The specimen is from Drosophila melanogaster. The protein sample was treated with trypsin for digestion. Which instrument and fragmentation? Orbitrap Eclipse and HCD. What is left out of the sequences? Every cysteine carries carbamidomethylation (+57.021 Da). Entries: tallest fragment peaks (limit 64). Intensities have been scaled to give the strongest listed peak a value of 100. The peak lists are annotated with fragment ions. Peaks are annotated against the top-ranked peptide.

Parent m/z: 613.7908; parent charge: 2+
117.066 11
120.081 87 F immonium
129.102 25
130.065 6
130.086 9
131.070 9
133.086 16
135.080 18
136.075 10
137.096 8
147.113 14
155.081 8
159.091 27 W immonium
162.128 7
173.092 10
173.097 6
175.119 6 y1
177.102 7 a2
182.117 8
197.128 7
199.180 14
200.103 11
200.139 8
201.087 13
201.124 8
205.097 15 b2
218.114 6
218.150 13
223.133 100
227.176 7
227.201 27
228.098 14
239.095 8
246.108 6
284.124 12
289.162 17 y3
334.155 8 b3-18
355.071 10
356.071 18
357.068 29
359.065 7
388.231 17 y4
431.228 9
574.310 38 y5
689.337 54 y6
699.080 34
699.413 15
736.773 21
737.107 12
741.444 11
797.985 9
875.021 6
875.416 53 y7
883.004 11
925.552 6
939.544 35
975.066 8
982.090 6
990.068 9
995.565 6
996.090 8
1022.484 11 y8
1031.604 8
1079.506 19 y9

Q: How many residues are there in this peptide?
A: It contains 10 residues.

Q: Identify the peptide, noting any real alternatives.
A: FGFWDWVGGR, probability 0.99

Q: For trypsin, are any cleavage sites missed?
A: Zero.

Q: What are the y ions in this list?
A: y1, y3, y4, y5, y6, y7, y8 and y9.

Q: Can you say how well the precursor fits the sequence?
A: The theoretical m/z is 613.7907, which gives an error of +0.1 ppm.